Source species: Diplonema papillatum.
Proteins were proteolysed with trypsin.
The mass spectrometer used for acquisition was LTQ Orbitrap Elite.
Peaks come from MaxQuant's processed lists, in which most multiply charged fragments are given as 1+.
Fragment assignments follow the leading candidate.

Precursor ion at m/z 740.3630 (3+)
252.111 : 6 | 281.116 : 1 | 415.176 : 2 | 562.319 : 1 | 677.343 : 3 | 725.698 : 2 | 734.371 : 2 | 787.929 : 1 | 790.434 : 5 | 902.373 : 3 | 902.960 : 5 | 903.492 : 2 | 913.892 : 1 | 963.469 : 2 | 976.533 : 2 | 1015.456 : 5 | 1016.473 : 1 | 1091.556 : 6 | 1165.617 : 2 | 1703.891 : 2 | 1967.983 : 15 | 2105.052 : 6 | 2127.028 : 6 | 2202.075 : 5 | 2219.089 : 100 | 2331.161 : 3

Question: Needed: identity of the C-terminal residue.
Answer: K = lysine.

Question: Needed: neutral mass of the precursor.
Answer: The neutral mass is 2218.067 Da, from (m/z − 1.00728) × 3.

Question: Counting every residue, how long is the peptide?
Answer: Residues: 19.

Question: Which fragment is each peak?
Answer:
- 252.111: b2
- 415.176: b3
- 562.319: y4
- 677.343: y5
- 734.371: prec-18^3
- 787.929: y14^2
- 790.434: y6
- 902.373: b8
- 902.960: y16^2
- 976.533: y8
- 1015.456: b9
- 1091.556: y9
- 1703.891: y15
- 1967.983: y17
- 2105.052: y18
- 2219.089: prec

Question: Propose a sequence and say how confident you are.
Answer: [Carbamidomethyl]-GHYTEGAELIDSVLDVC[Carbamidomethyl]RK
Certainty: fairly confident, 85%

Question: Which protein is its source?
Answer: Tubulin beta chain (Btub, D9YM19), residues 97 to 115.

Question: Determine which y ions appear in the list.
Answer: y4, y5, y6, y8, y9, y14, y15, y16, y17 and y18.

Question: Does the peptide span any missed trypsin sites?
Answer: The peptide has 1, after R18.

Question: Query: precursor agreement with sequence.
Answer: Expected m/z 740.3636; deviation -0.7 ppm.